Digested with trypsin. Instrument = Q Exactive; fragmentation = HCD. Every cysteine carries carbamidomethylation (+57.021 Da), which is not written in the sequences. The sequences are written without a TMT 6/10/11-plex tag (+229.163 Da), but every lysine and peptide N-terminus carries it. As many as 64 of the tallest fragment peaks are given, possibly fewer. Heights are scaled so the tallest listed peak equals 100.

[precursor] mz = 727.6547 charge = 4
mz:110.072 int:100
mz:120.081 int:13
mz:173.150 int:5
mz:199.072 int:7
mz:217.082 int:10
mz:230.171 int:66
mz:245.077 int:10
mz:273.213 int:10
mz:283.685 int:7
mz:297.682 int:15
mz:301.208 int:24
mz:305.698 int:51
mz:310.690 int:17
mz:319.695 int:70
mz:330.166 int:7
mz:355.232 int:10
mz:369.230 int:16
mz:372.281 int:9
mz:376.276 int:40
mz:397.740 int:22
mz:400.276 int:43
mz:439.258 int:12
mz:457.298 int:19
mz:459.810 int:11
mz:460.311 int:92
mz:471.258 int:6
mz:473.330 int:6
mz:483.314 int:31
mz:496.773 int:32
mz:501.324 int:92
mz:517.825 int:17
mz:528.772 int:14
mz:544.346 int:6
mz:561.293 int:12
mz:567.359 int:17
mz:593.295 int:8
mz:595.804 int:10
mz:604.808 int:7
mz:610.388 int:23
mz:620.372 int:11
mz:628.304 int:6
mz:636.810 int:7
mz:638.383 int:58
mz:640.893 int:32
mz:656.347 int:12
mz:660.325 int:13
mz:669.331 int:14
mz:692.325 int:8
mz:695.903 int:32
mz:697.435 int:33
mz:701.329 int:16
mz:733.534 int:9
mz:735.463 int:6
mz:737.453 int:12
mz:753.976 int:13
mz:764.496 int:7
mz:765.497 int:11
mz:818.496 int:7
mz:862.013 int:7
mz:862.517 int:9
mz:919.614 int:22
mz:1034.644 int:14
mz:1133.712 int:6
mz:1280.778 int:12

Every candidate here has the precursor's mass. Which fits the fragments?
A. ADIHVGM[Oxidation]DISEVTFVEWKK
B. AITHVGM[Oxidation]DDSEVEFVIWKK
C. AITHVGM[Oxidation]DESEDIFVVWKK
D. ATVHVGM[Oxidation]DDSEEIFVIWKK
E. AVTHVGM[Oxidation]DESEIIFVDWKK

E, namely AVTHVGM[Oxidation]DESEIIFVDWKK. In terms of matched b and y ions, the counts are 5 for A, 11 for B, 5 for C, 13 for D and 27 for E.

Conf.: almost certain
Annotated peaks: [(110.072, "H immonium"), (120.081, "F immonium"), (199.072, "int ES-H2O"), (217.082, "int ES"), (230.171, "tag ion"), (245.077, "int DE"), (273.213, "a1"), (301.208, "b1"), (310.690, "b4-H2O++"), (319.695, "b4++"), (330.166, "int SEI"), (369.230, "b5++"), (372.281, "a2"), (376.276, "y1"), (397.740, "b6++"), (400.276, "b2"), (460.311, "y3++"), (471.258, "b7++"), (473.330, "a3"), (483.314, "b3-H2O"), (501.324, "b3"), (517.825, "y4++"), (528.772, "b8++"), (544.346, "int WK"), (567.359, "y5++"), (593.295, "b9++"), (610.388, "a4"), (620.372, "b4-H2O"), (636.810, "b10++"), (638.383, "b4"), (640.893, "y6++"), (692.325, "b11-H2O++"), (697.435, "y7++"), (701.329, "b11++"), (733.534, "y2"), (737.453, "b5"), (753.976, "y8++"), (818.496, "y9++"), (862.013, "y10++"), (862.517, "y10++ M+1"), (919.614, "y3"), (1034.644, "y4"), (1133.712, "y5"), (1280.778, "y6")]